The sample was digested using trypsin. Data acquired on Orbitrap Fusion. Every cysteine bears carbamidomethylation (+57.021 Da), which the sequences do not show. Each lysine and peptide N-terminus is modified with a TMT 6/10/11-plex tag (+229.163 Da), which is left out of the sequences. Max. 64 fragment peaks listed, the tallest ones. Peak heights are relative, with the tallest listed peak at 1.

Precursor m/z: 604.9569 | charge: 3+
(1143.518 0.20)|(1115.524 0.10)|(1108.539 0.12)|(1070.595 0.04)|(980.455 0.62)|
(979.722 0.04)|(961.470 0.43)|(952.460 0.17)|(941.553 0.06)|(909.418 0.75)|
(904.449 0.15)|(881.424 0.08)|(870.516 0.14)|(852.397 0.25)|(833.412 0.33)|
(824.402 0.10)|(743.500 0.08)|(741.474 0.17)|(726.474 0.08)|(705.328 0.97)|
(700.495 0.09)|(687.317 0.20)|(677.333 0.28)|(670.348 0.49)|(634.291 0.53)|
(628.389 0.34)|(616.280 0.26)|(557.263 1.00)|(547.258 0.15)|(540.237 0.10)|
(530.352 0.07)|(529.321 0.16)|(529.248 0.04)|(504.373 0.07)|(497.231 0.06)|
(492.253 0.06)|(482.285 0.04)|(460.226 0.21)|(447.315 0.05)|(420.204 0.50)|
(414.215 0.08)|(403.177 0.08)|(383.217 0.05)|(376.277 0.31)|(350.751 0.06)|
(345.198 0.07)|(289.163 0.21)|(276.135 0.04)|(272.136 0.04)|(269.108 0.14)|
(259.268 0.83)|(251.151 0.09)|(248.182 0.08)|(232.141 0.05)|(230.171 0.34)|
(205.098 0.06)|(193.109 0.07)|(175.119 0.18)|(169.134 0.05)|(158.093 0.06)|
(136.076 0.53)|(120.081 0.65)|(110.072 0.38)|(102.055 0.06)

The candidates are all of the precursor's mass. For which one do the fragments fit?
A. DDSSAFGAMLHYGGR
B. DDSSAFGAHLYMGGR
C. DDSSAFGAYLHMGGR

C - DDSSAFGAYLHMGGR. Looking at matched b and y ions, we get 16 for A, 17 for B and 19 for C.

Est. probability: 0.99
Fragment ions: imm H 110.072, imm F 120.081, imm Y 136.076, y1-NH3 158.093, y1 175.119, int FG 205.098, whole tag 230.171, y2 232.141, int LH 251.151, int HM 269.108, y3-NH3 272.136, int AFG 276.135, y3 289.163, b1 345.198, y4-NH3 403.177, int YLH 414.215, y4 420.204, b2 460.226, b3-H2O 529.248, y5-NH3 540.237, b3 547.258, y5 557.263, b4-H2O 616.280, b4 634.291, y6 670.348, a5 677.333, b5-H2O 687.317, b5 705.328, a6 824.402, y7 833.412, b6 852.397, a7 881.424, y8 904.449, b7 909.418, a8 952.460, y9 961.470, b8 980.455, y10 1108.539, a9 1115.524, b9 1143.518